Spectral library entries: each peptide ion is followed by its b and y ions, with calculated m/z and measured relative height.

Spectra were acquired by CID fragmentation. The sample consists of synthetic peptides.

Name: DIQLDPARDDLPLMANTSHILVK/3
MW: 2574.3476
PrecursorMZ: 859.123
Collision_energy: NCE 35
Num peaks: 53
246.181 2 y2
305.208 1 y5(2+)
357.177 12 b3
359.265 13 y3
399.248 3 y7(2+)
455.243 2 b8(2+)
456.269 7 y8(2+)
470.261 9 b4
472.349 9 y4
491.788 8 y9(2+)
512.757 5 b9(2+)
557.308 12 y10(2+)
570.270 7 b10(2+)
585.288 10 b5
609.408 13 y5
613.850 4 y11(2+)
626.812 6 b11(2+)
662.376 46 y12(2+)
675.338 39 b12(2+)
682.341 3 b6
696.440 27 y6
718.918 23 y13(2+)
731.880 17 b13(2+)
753.378 13 b7
776.432 12 y14(2+)
797.488 40 y7
832.919 21 b15(2+)
833.945 9 y15(2+)
889.941 3 b16(2+)
909.479 7 b8
911.531 44 y8
940.465 12 b17(2+)
947.514 6 y17(2+)
982.568 54 y9
983.981 24 b18(2+)
996.041 100 y18(2+)
1024.506 8 b9
1052.510 12 b19(2+)
1053.554 12 y19(2+)
1109.052 36 b20(2+)
1110.096 31 y20(2+)
1113.609 38 y10
1139.533 23 b10
1165.594 54 b21(2+)
1174.126 8 y21(2+)
1215.128 69 b22(2+)
1226.693 6 y11
1230.668 4 y22(2+)
1252.617 70 b11
1323.745 18 y12
1436.829 3 y13
1462.754 10 b13
1664.831 3 b15

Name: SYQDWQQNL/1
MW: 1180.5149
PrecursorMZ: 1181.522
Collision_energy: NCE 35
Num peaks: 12
374.203 5 y3
379.161 2 b3
494.188 12 b4
502.262 29 y4
680.267 54 b5
688.341 17 y5
803.368 11 y6
808.326 68 b6
931.427 32 y7
936.385 100 b7
1050.427 86 b8
1094.490 2 y8

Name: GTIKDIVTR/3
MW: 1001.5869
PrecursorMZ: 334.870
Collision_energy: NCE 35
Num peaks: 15
159.076 14 b2
175.119 4 y1
188.121 16 y3(2+)
244.663 2 y4(2+)
258.145 2 b5(2+)
276.167 100 y2
302.177 2 y5(2+)
314.687 12 b6(2+)
364.221 32 b7(2+)
366.224 6 y6(2+)
375.235 35 y3
400.255 3 b4
422.766 61 y7(2+)
515.282 6 b5
628.366 35 b6

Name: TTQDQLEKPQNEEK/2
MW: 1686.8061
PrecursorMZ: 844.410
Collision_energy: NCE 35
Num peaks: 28
276.155 3 y2
405.198 1 y3
446.188 5 b4
519.241 7 y4
521.264 2 b9(2+)
557.791 3 y9(2+)
574.247 5 b5
621.820 5 y10(2+)
642.315 1 b11(2+)
647.299 2 y5
679.333 6 y11(2+)
687.331 8 b6
743.363 18 y12(2+)
744.352 100 y6
771.358 2 b13(2+)
793.886 6 y13(2+)
816.373 17 b7
872.447 41 y7
944.468 6 b8
1001.490 24 y8
1041.521 1 b9
1114.574 16 y9
1169.580 5 b10
1242.632 8 y10
1283.623 3 b11
1357.659 6 y11
1412.665 10 b12
1541.708 5 b13

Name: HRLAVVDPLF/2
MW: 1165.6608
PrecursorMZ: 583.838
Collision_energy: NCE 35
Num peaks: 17
166.086 2 y1
279.170 5 y2
294.167 4 b2
376.223 53 y3
396.230 11 b7(2+)
444.756 49 b8(2+)
478.288 8 b4
491.250 19 y4
501.298 100 b9(2+)
577.357 8 b5
676.425 29 b6
689.387 4 y6
760.424 3 y7
791.452 98 b7
873.508 3 y8
888.505 4 b8
1001.589 6 b9

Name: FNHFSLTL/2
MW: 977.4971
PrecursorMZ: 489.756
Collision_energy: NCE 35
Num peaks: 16
233.150 64 y2
262.119 3 b2
346.234 6 y3
359.200 5 y6(2+)
373.685 3 b6(2+)
399.178 10 b3
416.222 34 y7(2+)
424.208 71 b7(2+)
433.266 12 y4
546.246 11 b4
580.334 6 y5
633.278 14 b5
717.393 6 y6
746.362 89 b6
831.436 3 y7
847.410 100 b7

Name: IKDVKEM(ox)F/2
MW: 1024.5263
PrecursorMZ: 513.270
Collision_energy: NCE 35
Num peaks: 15
166.086 13 y1
242.186 13 b2
285.633 3 y4(2+)
313.122 6 y2
357.213 18 b3
392.681 4 y6(2+)
430.731 33 b7(2+)
442.164 6 y3
456.282 81 b4
570.259 12 y4
584.377 7 b5
669.328 31 y5
713.419 6 b6
784.355 100 y6
860.455 6 b7

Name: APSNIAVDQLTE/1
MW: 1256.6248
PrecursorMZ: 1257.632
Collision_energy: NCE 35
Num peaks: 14
483.256 11 b5
554.293 13 b6
605.278 1 y5
653.362 32 b7
704.346 4 y6
768.389 56 b8
775.383 13 y7
888.467 6 y8
896.447 28 b9
1002.510 3 y9
1009.531 100 b10
1089.542 7 y10
1110.579 46 b11
1186.595 6 y11

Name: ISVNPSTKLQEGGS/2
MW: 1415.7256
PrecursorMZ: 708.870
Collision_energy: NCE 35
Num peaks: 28
300.192 4 b3
349.135 7 y4
359.690 1 y7(2+)
414.235 20 b4
470.777 2 b9(2+)
477.194 6 y5
502.256 16 y10(2+)
511.287 3 b5
534.806 4 b10(2+)
559.278 14 y11(2+)
590.278 12 y6
598.320 6 b6
599.327 24 b11(2+)
608.812 20 y12(2+)
627.838 21 b12(2+)
652.328 12 y13(2+)
656.349 100 b13(2+)
699.367 38 b7
718.373 7 y7
819.421 6 y8
827.462 4 b8
906.453 7 y9
940.546 10 b9
1003.505 79 y10
1068.605 29 b10
1117.548 19 y11
1197.647 6 b11
1216.617 4 y12

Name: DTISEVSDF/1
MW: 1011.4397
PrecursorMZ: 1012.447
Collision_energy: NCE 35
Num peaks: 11
330.166 2 b3
368.145 2 y3
417.198 3 b4
467.214 7 y4
546.241 17 b5
596.256 7 y5
645.309 100 b6
683.288 22 y6
732.341 33 b7
796.372 7 y7
847.368 65 b8

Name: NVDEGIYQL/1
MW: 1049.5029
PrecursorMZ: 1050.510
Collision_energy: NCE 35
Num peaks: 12
329.146 2 b3
423.224 9 y3
458.188 2 b4
515.210 7 b5
536.308 2 y4
593.329 17 y5
628.294 74 b6
722.372 15 y6
791.357 78 b7
837.399 28 y7
919.416 100 b8
936.467 4 y8

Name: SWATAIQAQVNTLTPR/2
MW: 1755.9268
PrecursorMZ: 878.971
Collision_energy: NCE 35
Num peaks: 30
272.172 34 y2
274.119 1 b2
345.156 3 b3
373.219 100 y3
446.203 3 b4
486.303 10 y4
500.283 4 y9(2+)
517.241 7 b5
587.351 21 y5
630.325 13 b6
701.394 46 y6
706.896 5 y13(2+)
742.415 5 y14(2+)
758.383 10 b7
800.462 23 y7
829.420 15 b8
835.455 4 y15(2+)
928.521 30 y8
957.479 11 b9
999.558 34 y9
1056.547 28 b10
1127.617 39 y10
1170.590 12 b11
1240.701 16 y11
1271.638 7 b12
1311.738 5 y12
1384.722 69 b13
1412.786 3 y13
1483.823 1 y14
1485.770 48 b14

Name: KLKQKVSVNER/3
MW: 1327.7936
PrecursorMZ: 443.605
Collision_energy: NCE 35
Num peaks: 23
175.119 7 y1
242.186 7 b2
304.162 3 y2
313.721 23 b5(2+)
352.190 7 y6(2+)
363.255 51 b6(2+)
370.281 6 b3
406.771 8 b7(2+)
416.238 6 y7(2+)
418.204 20 y3
456.305 8 b8(2+)
480.267 7 y8(2+)
498.340 6 b4
513.327 1 b9(2+)
517.273 18 y4
544.315 79 y9(2+)
577.848 10 b10(2+)
600.857 72 y10(2+)
604.305 100 y5
626.435 11 b5
703.373 27 y6
831.468 4 y7
959.527 3 y8